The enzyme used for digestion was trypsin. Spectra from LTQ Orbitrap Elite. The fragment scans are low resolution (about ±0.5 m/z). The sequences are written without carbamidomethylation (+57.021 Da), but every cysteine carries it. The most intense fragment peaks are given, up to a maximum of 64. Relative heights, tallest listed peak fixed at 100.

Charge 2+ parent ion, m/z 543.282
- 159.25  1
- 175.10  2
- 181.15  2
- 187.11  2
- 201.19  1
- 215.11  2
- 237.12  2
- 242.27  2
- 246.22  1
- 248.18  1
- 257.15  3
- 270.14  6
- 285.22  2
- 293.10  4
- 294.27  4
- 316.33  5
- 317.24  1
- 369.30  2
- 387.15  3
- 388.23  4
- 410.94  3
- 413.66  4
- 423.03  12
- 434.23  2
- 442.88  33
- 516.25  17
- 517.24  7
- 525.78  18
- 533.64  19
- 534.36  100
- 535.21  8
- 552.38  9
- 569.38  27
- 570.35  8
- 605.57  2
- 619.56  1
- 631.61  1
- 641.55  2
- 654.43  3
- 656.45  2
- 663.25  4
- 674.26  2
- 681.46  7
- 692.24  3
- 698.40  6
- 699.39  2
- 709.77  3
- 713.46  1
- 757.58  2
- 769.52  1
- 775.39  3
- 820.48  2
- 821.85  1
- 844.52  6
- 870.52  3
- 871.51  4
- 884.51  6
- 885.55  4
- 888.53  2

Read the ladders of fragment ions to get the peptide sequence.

Neutral mass 1084.549 Da (precursor m/z 543.282, 2+).

Series: y; read from: C-terminus; start: water plus a proton (19.018):
y 181.15: +162.13 = a gap that this step does not resolve
y 294.27: +113.12 = L/I
y 552.38: +258.11 = maybe E + E
y 681.46: +129.08 = E
y 844.52: +163.06 = Y
How far from the last y ion to MH+? 241.04 = a gap that may be K/Q + L/I (this step gives no order)

Result: {241.04}YE{258.11}L{162.13}, incomplete where a mass is shown. I and L are not distinguished.

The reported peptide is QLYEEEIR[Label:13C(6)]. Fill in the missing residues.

QL accounts for the 241.04 gap (calc. 241.143).
EE accounts for the 258.11 gap (calc. 258.085).
R[Label:13C(6)] accounts for the 162.13 gap (calc. 162.121).
The whole peptide comes to 1084.550 Da, against 1084.549 measured.

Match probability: 0.99
Identified fragments: [(181.15, "y1"), (294.27, "y2"), (388.23, "b3-NH3"), (423.03, "y6++"), (516.25, "b4-H2O"), (552.38, "y4"), (681.46, "y5"), (775.39, "b6-NH3"), (844.52, "y6")]